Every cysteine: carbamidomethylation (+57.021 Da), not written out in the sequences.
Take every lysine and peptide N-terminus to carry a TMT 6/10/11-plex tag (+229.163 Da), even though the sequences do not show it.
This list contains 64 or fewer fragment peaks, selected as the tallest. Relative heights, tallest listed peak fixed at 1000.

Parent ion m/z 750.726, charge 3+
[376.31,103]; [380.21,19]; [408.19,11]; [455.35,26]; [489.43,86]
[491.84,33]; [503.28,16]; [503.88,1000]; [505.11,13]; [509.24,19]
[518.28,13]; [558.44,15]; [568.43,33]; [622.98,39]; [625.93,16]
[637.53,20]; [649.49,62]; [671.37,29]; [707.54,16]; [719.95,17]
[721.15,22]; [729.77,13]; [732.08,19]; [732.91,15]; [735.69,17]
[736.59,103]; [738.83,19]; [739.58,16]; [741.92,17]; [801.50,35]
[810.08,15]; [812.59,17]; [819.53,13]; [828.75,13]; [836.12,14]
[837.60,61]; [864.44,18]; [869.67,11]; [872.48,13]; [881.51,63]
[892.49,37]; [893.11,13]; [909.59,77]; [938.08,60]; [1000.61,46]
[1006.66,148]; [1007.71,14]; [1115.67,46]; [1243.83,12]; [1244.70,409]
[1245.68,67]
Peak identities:
376.31  y1
455.35  y5++
489.43  y2
503.88  y6++
568.43  y7++
622.98  b8++
637.53  b3
649.49  y3
671.37  b9++
736.59  b4
801.50  b11++
837.60  b5
881.51  b12++
892.49  y5-NH3
909.59  y5
938.08  b13++
1000.61  b6
1006.66  y6
1007.71  y6 isotope
1115.67  b7
1244.70  b8
1245.68  b8 isotope
Match: YMLVTYDEPPYCIK, 0.99
Elemental formula: C99[13C]8H162N18[15N]2O28S2 | Bond coverage: 10 of 13 | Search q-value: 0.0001 | Protein's organism: Homo sapiens | Stretches of unproven order: Y1-L3, P10-Y11

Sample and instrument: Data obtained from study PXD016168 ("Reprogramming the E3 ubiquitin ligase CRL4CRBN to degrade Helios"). The biological source of the sample is Homo sapiens. The sample: run type: fraction series; strain: Jurkat; material: cells; health: T-cell acute lymphoblastic leukemia cell line; time: 4 hours; tmt channels: vehicle (DMSO) x3, ALV1 1 µM, ALV2 1 µM; fraction: 11. Protease for the digest: trypsin. Instrument: Orbitrap Fusion Lumos, CID. Fragment masses are of low resolution, good to about 0.5 m/z.